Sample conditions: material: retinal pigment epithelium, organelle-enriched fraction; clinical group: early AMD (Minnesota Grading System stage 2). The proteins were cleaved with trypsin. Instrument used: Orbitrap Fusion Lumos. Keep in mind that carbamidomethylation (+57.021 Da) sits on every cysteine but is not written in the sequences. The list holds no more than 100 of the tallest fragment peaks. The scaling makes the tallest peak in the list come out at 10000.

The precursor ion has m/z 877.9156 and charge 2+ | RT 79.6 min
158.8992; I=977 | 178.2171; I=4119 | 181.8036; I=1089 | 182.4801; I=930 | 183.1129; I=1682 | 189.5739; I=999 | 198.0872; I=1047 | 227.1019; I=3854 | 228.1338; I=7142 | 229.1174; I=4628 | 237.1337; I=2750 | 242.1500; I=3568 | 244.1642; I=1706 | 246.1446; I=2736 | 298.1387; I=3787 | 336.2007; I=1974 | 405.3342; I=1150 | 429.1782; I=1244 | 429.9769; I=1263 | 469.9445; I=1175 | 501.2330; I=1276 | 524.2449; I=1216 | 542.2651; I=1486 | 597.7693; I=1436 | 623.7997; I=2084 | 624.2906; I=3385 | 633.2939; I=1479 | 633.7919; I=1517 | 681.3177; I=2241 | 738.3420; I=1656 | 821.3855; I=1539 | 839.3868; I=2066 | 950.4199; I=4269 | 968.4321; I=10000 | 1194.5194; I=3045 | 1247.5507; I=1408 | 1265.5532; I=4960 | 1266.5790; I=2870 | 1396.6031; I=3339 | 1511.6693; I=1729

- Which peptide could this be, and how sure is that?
  VHVSEEGTEPEAMLQV
Chance of being right: 99%
Other candidates: none

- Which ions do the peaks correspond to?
  227.1019 = internal EP; 228.1338 = y(2)-18; 229.1174 = y(2)-17; 237.1337 = b(2); 242.1500 = internal LQ; 246.1446 = y(2); 298.1387 = internal PEA; 336.2007 = b(3); 429.1782 = internal PEAM; 524.2449 = b(10)-18^2+; 542.2651 = internal PEAML; 597.7693 = b(11)^2+; 633.2939 = b(12)^2+; 633.7919 = b(12)^2+ M+1; 681.3177 = b(6); 738.3420 = b(7); 821.3855 = b(8)-18; 839.3868 = b(8); 950.4199 = b(9)-18; 968.4321 = b(9); 1194.5194 = b(11); 1247.5507 = b(12)-18; 1265.5532 = b(12); 1396.6031 = b(13)